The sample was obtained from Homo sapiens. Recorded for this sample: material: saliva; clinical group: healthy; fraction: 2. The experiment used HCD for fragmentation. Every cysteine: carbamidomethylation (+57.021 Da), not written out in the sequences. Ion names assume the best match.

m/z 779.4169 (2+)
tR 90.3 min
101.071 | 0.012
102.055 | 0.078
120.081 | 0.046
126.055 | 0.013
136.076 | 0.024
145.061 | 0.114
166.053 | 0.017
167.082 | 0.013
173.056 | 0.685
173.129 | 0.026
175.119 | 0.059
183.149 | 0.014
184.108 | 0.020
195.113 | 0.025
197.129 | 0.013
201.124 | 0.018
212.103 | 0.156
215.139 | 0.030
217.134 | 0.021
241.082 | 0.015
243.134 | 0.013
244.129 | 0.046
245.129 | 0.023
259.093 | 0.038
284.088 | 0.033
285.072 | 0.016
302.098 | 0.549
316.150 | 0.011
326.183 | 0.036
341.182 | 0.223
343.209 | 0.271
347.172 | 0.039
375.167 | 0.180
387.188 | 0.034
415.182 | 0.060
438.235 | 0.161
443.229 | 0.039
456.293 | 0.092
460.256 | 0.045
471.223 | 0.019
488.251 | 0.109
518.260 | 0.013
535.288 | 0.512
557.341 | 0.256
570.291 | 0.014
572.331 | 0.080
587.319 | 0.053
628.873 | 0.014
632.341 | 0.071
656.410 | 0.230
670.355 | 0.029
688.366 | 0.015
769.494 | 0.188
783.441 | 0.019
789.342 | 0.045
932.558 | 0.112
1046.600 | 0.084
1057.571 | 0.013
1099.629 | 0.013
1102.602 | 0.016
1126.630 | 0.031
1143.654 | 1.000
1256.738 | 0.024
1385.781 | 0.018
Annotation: 102.06 [Imm-E], 136.08 [Imm-Y], 145.06 [a1], 173.06 [b1], 173.13 [int. VT-28], 175.12 [y1], 184.11 [int. PN-28], 197.13 [int. TL-18], 201.12 [int. VT], 212.10 [int. PN], 215.14 [int. TL], 243.13 [int. EL], 284.09 [b2-18], 302.10 [b2], 326.18 [y3-17], 343.21 [y3], 375.17 [int. PNY], 387.19 [a3], 415.18 [b3], 456.29 [y4], 488.25 [int. LPNY], 557.34 [y5], 572.33 [y10^2], 587.32 [int. PNYLV], 628.87 [y11^2], 656.41 [y6], 688.37 [int. PNYLVT], 769.49 [y7], 789.34 [b6], 932.56 [y8], 1046.60 [y9], 1126.63 [y10-17], 1143.65 [y10], 1256.74 [y11], 1385.78 [y12]
Best hit: (carb)-EELPNYLVTLPAR (0.99)
Modifications: carbamylation on the N-terminus; Backbone bonds with an ion: 11 of 12; Protein: Alpha-2-macroglobulin-like protein 1 (A2ML1, A8K2U0); Location: 18-30; Residues whose order the peaks leave open: P11-A12